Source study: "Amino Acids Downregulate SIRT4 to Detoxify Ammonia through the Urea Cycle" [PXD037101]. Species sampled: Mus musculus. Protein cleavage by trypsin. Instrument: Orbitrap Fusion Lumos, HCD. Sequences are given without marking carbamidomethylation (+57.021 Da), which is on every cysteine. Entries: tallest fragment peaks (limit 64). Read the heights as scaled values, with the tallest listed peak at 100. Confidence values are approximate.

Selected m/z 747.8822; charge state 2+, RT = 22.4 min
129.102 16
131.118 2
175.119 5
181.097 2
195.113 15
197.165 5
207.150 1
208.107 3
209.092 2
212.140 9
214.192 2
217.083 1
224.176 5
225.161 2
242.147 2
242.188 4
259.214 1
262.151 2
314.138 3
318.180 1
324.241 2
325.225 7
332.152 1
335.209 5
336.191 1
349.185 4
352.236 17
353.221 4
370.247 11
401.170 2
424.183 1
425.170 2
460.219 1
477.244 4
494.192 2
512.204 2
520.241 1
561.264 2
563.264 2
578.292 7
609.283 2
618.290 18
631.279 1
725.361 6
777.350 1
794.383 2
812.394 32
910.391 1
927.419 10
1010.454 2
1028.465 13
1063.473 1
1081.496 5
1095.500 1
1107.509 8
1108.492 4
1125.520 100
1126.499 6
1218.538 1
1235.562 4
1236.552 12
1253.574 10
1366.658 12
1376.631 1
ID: KLQPTDSFTQSSR
Confidence: 99%
PTMs: none
Precursor error: +1.6 ppm
Share of listed intensity explained: 75%
Backbone bonds with an ion: 12 of 12
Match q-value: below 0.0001
From protein: Phenazine biosynthesis-like domain-containing protein 1 (Pbld1, Q9DCG6)
Protein positions: 52-64
Taxon: Mus musculus
Stretches of unproven order: none
Peaks accounted for:
175.119	y1
262.151	y2
349.185	y3
477.244	y4
578.292	y5
725.361	y6
812.394	y7
927.419	y8
1028.465	y9
1125.520	y10
563.264	y10^2
1253.574	y11
1366.658	y12
242.188	b2
370.247	b3
460.219	y4-NH3
561.264	y5-NH3
794.383	y7-H2O
910.391	y8-NH3
1010.454	y9-H2O
1107.509	y10-H2O
1108.492	y10-NH3
1235.562	y11-H2O
1236.552	y11-NH3
618.290	y11-H2O^2
224.176	b2-H2O
225.161	b2-NH3
352.236	b3-H2O
353.221	b3-NH3
214.192	a2
217.083	int(TD)
314.138	int(PTD)
401.170	int(PTDS)